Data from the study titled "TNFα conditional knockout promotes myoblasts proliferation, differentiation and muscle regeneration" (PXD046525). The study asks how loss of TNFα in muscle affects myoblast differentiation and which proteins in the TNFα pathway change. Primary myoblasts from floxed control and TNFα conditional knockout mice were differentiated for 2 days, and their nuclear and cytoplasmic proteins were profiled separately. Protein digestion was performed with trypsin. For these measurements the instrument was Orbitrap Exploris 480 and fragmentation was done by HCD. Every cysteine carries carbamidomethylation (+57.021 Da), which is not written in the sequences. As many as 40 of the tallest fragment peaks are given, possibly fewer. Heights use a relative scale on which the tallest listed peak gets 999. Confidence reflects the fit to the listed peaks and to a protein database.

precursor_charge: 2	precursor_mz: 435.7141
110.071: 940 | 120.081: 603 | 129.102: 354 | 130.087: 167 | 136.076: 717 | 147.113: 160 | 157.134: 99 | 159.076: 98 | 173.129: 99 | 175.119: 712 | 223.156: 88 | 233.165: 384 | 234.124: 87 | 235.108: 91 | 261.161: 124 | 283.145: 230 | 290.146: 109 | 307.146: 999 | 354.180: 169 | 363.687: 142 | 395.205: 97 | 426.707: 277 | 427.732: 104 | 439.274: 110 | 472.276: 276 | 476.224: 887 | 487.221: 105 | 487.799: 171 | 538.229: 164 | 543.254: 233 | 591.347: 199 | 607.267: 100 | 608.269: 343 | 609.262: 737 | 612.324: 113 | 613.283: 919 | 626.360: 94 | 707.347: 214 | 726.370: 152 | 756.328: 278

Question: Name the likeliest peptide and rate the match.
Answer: GSLHWDR, 99%

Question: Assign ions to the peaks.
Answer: 307.146 is y4^2+; 110.071 is imm(H); 613.283 is y4; 476.224 is y3; 175.119 is y1; 426.707 is precursor-H2O^2+; 726.370 is y5; 363.687 is y5^2+; 290.146 is y2; 395.205 is b4

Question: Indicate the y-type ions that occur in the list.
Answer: y1, y2, y3, y4 and y5.

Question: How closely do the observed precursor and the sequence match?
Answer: The calculated m/z equals 435.7145; accordingly, the error equals -0.9 ppm.